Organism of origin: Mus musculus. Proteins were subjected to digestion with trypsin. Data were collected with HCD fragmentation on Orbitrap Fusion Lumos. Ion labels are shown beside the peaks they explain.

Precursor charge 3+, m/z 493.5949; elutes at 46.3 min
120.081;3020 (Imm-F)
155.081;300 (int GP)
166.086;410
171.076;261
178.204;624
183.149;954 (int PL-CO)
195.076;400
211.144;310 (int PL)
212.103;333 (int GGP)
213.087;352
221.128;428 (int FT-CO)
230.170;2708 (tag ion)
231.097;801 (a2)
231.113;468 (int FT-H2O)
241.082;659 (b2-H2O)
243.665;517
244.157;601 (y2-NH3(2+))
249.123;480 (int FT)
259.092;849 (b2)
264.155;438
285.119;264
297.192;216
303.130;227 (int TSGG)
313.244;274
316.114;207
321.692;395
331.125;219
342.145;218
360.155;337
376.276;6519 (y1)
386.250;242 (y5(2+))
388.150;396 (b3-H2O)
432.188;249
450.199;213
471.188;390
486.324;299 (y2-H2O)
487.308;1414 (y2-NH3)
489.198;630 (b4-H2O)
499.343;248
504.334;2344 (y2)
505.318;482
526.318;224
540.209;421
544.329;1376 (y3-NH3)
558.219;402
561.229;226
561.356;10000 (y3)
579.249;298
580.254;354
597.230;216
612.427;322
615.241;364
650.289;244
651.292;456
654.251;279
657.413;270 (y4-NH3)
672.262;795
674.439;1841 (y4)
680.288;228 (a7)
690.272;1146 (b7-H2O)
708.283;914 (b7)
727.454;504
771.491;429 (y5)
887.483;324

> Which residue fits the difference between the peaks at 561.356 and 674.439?
Subtraction gives 113.083, which matches the residue mass of leucine or isoleucine (L/I) (113.084).

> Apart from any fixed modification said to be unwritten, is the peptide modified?
Yes, as follows: a TMT 6/10/11-plex tag on K12.

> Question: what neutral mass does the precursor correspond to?
Using (m/z − 1.00728) × 3, the mass is 1477.763 Da.

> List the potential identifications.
{"EEFTSGGPLGQK(tmt)": 0.99}

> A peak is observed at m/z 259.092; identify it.
m/z 259.092 is b2: the first 2 residues (EE), charge 1+.